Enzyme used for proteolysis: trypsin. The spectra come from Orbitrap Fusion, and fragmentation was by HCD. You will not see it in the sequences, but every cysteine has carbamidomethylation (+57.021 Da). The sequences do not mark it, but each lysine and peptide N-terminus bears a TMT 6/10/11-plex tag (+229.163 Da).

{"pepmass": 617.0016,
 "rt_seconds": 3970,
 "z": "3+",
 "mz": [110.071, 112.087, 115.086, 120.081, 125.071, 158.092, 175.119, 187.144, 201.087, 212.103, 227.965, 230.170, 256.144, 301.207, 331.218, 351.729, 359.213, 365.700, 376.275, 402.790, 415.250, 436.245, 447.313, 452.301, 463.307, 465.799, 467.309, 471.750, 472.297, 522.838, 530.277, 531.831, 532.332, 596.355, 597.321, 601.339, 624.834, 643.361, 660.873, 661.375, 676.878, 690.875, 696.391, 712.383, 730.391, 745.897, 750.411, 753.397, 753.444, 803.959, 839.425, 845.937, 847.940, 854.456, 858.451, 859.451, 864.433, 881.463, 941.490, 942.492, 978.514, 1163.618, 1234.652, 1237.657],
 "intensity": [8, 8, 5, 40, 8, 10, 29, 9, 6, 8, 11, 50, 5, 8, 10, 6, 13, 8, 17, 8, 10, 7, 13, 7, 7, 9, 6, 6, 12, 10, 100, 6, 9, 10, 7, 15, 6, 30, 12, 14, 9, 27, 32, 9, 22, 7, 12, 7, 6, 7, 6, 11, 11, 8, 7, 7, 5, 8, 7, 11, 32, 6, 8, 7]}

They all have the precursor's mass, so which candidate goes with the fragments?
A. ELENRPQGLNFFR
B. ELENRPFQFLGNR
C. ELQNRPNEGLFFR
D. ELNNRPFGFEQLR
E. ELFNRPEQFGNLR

Candidate A: ELENRPQGLNFFR.

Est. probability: 0.99
Matched peaks:
230.170 → intact tag
120.081 → Imm-F
978.514 → y8
175.119 → y1
690.875 → b10++
601.339 → b3
359.213 → b1
472.297 → b2
331.218 → a1
158.092 → y1-NH3
881.463 → y7
854.456 → b5-NH3
112.087 → Imm-R-NH3
753.397 → y6
436.245 → b5++
745.897 → y12++
624.834 → y10++
864.433 → y7-NH3